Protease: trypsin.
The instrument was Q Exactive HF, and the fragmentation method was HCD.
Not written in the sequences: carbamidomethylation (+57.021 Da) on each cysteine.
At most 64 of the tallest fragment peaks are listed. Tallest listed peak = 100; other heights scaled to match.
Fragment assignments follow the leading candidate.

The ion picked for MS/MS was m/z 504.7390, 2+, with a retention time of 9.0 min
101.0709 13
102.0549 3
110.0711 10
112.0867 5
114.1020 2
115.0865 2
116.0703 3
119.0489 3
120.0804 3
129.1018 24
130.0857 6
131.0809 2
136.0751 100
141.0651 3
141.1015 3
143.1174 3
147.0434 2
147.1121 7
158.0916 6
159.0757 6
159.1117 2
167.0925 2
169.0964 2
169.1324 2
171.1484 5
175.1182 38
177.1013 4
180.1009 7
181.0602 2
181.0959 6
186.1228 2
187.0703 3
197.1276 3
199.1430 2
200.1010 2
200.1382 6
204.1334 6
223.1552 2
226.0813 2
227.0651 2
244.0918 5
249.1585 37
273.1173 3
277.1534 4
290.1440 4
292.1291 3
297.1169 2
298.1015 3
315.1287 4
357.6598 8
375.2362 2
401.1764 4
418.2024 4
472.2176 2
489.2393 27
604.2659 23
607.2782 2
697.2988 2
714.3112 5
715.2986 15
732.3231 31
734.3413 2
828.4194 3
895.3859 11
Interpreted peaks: y1 175.1182 | y2 290.1440 | y3 418.2024 | y4 489.2393 | y5 604.2659 | y6 732.3231 | y7 895.3859 | b2 277.1534 | y1-NH3 158.0916 | y2-NH3 273.1173 | y3-NH3 401.1764 | y4-NH3 472.2176 | y6-H2O 714.3112 | y6-NH3 715.2986 | y6-H2O 2+ 357.6598 | a2 249.1585 | internal-DA-CO 159.0757 | internal-DA 187.0703 | internal-AQ 200.1010 | internal-QD 244.0918 | internal-YQ 292.1291 | internal-QDA 315.1287 | imm Q 101.0709 | imm R-NH3 112.0867 | imm Y 136.0751
Candidates:
1. LYQDAQDR (prob. 99%)
Formula: C42H65N13O16; Calculated monoisotopic mass: 1007.4672 Da; Error: -3.7 ppm; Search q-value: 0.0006; Precursor neutral mass: 1007.463 Da